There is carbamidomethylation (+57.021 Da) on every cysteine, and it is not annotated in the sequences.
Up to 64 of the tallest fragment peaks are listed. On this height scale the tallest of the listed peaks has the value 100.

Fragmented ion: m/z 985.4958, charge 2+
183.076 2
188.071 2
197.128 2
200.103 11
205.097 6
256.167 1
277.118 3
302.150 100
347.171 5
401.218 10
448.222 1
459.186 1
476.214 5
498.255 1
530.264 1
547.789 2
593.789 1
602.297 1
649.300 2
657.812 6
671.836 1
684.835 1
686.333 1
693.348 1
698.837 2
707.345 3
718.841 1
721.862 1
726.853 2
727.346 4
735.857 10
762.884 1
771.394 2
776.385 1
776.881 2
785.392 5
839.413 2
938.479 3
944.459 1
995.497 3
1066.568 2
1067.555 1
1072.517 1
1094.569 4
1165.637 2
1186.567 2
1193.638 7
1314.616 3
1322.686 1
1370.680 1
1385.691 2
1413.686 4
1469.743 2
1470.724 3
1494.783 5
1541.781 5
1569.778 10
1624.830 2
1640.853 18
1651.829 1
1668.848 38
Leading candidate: AQFEPSQRQNQVGVVPW
Posterior probability: 99%
Chemical formula: C88H132N26O26 | Precursor mass error: -1.8 ppm | Explained intensity: 85% | Bonds covered: 12 of 16 | Neutral mass: 1968.977 Da
Peak assignments: 205.097: y1, 302.150: y2, 401.218: y3, 1494.783: y13, 200.103: b2, 347.171: b3, 476.214: b4, 944.459: b8, 1072.517: b9, 1186.567: b10, 593.789: b10^2, 1314.616: b11, 657.812: b11^2, 1413.686: b12, 707.345: b12^2, 735.857: b13^2, 1569.778: b14, 785.392: b14^2, 1668.848: b15, 183.076: b2-NH3, 459.186: b4-NH3, 649.300: b11-NH3^2, 698.837: b12-NH3^2, 726.853: b13-H2O^2, 727.346: b13-NH3^2, 776.385: b14-H2O^2, 776.881: b14-NH3^2, 1651.829: b15-NH3, 448.222: a4, 1385.691: a12, 1541.781: a14, 1640.853: a15, 197.128: internal-VP, 256.167: internal-VGV, 277.118: internal-FE

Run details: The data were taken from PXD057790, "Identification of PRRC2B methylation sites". Organism(s): Homo sapiens. Conditions of this sample: strain: HEK 293T; extract: chymotrypsin digest. The peptides result from digestion with chymotrypsin. MS/MS on Q Exactive, fragmentation by HCD.